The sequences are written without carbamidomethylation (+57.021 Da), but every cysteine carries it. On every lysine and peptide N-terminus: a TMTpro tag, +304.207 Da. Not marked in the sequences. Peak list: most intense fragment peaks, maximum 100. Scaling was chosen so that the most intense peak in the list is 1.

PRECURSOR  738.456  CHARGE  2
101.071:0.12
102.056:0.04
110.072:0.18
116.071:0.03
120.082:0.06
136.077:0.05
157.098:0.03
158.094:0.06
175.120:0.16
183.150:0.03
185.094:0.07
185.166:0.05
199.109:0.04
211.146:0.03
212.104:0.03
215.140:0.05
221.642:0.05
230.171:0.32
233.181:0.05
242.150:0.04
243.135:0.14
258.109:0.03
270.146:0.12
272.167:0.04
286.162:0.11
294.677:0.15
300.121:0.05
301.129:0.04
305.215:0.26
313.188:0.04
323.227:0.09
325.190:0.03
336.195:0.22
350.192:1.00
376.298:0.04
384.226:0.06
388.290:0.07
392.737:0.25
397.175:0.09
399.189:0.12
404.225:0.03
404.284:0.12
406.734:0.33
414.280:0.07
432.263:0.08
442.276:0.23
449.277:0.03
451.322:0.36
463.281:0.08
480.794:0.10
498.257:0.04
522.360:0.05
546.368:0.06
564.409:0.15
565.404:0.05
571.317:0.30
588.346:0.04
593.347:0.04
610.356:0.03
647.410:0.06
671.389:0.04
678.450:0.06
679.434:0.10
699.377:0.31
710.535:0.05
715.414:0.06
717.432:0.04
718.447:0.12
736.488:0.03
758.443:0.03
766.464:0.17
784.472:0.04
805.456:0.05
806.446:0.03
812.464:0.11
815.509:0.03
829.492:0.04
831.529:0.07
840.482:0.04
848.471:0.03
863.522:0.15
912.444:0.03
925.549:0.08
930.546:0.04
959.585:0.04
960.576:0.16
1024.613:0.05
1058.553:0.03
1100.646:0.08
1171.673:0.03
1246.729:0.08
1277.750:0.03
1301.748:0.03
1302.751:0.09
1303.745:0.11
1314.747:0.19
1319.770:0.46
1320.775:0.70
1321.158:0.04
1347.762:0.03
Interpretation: AGLTALQLAASR
Confidence: fairly high, 90%
Lower-ranked matches: none found
Modified residues: only the fixed ones | Elemental formula: C58[13C]7H115N17[15N]2O19 | Share of listed intensity explained: 15% | Bonds covered: 8 of 11 | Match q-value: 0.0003 | Protein's organism: Mus musculus | Observed mass: 1474.897 Da
Fragment matches: y1+ (175.120) | y4+ (404.225) | y7+ (758.443) | y8+ (829.492) | y9+ (930.546) | y11+ (1100.646) | b4+ (647.410) | b5+ (718.447) | b6+ (831.529) | b7+ (959.585) | y1-NH3+ (158.094) | y8-NH3+ (812.464) | y8-NH3++ (406.734) | imm Q (101.071) | intact tag (305.215)
Apparently also in the isolation window: HEQILVLDPPSDLK (3+, m/z 738.10): y1+ (451.322) | y2+ (564.409) | b2+ (571.317) | y3+ (679.434) | b3+ (699.377) | y4+ (766.464) | y5+ (863.522) | b5+ (925.549) | y6+ (960.576) | b6+ (1024.613)

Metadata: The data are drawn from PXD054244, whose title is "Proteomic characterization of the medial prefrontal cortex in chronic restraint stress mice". The sample under study is from Mus musculus. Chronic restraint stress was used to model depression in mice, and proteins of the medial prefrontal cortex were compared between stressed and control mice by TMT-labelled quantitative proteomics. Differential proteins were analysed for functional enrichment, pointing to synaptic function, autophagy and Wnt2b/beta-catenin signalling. Experimental condition: material: medial prefrontal cortex. The protease here was trypsin. Acquired on Orbitrap Fusion Lumos.